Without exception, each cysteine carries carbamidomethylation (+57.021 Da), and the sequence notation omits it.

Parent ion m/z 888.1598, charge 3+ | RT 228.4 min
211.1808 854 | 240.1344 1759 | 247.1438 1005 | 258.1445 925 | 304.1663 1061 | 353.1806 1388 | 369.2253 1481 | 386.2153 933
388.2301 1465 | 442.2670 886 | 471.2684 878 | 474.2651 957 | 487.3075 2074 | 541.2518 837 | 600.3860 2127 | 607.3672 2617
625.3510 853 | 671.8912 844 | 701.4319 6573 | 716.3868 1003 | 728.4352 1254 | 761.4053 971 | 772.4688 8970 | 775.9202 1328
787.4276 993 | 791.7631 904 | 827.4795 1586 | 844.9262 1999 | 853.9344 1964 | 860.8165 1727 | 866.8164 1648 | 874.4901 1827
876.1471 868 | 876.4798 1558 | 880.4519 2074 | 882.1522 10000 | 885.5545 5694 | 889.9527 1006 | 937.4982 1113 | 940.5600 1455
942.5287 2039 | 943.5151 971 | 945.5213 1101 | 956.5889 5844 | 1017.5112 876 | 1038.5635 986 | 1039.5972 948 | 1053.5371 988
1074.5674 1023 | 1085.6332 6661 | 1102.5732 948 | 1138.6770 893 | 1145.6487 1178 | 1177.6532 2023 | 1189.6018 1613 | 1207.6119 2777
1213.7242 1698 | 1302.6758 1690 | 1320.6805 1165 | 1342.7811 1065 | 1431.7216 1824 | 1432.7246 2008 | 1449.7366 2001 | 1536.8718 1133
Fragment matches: nothing assigned
Likeliest peptide: none found

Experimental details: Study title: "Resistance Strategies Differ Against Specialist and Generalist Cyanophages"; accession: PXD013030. Sample details: organism: Synechococcus; treatment: cyanophage infection. The digesting enzyme was trypsin. Note that the data were acquired on Q Exactive with HCD fragmentation.